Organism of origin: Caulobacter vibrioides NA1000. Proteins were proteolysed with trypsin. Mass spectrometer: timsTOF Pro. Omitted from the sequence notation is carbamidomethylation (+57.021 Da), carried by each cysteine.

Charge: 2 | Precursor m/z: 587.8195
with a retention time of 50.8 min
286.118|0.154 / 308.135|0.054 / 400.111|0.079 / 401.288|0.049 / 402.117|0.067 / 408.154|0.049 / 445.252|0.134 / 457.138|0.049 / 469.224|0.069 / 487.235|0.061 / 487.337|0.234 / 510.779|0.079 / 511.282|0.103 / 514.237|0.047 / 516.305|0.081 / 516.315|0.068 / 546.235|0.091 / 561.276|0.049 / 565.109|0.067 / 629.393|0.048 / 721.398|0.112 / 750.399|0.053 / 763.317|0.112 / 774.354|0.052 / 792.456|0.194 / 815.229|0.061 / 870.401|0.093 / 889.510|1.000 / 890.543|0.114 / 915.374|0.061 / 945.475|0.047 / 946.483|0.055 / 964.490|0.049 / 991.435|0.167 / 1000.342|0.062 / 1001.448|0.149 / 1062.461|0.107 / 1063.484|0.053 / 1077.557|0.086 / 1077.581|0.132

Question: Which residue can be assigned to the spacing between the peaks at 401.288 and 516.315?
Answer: Spacing 115.027 -> aspartate (D), residue mass 115.027.

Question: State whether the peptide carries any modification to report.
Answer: Nope.

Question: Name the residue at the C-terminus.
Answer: Arginine, R.

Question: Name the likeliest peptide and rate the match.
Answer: {"PGMPYLDILR": "99%"}

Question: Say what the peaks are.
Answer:
ion	m/z
y7	889.510
y6	792.456
b3	286.118
y7 2+	445.252
y9	1077.581
b5	546.235
y8 2+	510.779
y4	516.315
b7	774.354
y3	401.288
y5	629.393

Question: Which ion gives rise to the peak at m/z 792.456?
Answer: m/z 792.456 is identified as y6, representing the last 6 residues (YLDILR), charge 1+.

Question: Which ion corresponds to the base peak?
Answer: Assignment for m/z 889.510: y7, i.e. the last 7 residues (PYLDILR), charge 1+.

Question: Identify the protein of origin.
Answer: Delta-aminolevulinic acid dehydratase (CCNA_01409, A0A0H3C809), residues 259 to 268.